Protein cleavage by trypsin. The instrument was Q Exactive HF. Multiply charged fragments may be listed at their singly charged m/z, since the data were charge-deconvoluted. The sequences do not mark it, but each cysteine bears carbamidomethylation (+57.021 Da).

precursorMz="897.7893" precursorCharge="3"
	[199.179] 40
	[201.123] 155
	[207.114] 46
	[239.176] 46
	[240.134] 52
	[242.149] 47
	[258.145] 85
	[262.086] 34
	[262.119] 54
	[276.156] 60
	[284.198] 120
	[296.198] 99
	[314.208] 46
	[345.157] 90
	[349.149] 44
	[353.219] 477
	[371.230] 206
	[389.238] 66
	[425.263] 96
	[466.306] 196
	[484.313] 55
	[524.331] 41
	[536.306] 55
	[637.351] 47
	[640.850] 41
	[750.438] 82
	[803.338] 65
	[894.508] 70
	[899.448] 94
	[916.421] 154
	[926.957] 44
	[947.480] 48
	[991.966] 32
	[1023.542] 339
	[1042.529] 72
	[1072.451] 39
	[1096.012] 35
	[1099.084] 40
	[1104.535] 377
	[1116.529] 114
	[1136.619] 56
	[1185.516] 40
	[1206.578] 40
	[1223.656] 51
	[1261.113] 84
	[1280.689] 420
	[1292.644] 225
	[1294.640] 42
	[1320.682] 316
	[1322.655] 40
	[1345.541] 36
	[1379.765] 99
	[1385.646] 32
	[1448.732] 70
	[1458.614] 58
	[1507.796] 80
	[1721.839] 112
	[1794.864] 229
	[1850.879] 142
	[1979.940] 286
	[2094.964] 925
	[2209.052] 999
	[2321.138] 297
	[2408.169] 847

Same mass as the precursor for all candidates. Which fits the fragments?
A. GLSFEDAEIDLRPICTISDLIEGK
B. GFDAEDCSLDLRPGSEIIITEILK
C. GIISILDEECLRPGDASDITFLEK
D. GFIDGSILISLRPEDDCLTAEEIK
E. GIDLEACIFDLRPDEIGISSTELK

GIISILDEECLRPGDASDITFLEK, listed as C.

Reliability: 99%
Peaks accounted for:
| m/z | ion |
|---|---|
| 276.156 | y2 |
| 389.238 | y3 |
| 536.306 | y4 |
| 637.351 | y5 |
| 750.438 | y6 |
| 1023.542 | y9 |
| 1292.644 | y12 |
| 1448.732 | y13 |
| 1721.839 | y15 |
| 1850.879 | y16 |
| 1979.940 | y17 |
| 2094.964 | y18 |
| 1104.535 | y19 2+ |
| 2321.138 | y20 |
| 2408.169 | y21 |
| 1261.113 | y22 2+ |
| 284.198 | b3 |
| 371.230 | b4 |
| 484.313 | b5 |
| 258.145 | y2-H2O |
| 1096.012 | y19-NH3 2+ |
| 353.219 | b4-H2O |
| 466.306 | b5-H2O |
| 201.123 | internal-IS |
| 296.198 | internal-IIS-H2O |
| 314.208 | internal-IIS |